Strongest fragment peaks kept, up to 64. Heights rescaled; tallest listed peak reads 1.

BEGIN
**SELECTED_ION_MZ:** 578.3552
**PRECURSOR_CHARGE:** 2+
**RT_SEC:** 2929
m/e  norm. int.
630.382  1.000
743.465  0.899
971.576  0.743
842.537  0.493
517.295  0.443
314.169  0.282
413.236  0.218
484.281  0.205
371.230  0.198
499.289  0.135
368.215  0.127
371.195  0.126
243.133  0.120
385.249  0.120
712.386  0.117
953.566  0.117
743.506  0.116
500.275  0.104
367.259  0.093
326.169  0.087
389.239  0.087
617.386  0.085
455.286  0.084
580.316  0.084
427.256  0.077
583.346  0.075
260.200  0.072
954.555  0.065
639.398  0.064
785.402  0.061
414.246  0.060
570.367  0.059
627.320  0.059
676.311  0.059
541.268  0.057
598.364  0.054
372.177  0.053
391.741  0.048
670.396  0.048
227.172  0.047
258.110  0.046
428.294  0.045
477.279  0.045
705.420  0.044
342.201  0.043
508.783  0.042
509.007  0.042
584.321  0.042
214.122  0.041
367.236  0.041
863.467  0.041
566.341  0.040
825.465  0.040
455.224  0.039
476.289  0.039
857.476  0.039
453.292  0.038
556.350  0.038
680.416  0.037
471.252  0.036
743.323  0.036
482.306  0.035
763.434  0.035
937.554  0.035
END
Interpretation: AIEVILQELK, 99%
PTMs: none
Elemental formula: C53H94N12O16
Bond coverage: 7 of 9
Precursor neutral mass: 1154.696 Da
Assigned peaks: 243.133 = int(IE), 258.110 = int(QE), 260.200 = y_2, 314.169 = b_3, 342.201 = int(IEV), 371.195 = int(LQE), 371.230 = y_3-H2O, 389.239 = y_3, 413.236 = b_4, 455.286 = int(IEVI), 477.279 = y_8-H2O^2+, 499.289 = y_4-H2O, 500.275 = y_4-NH3, 517.295 = y_4, 630.382 = y_5, 639.398 = b_6, 743.465 = y_6, 842.537 = y_7, 953.566 = y_8-H2O, 954.555 = y_8-NH3, 971.576 = y_8

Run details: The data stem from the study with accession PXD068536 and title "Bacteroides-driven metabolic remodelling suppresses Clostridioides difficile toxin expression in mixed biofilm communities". Sample source (organism): Phocaeicola dorei CL02T00C15. The sample: strain: CL02T00C15; medium: SAB+ broth. Digestion was done with trypsin. Instrument used: timsTOF Pro.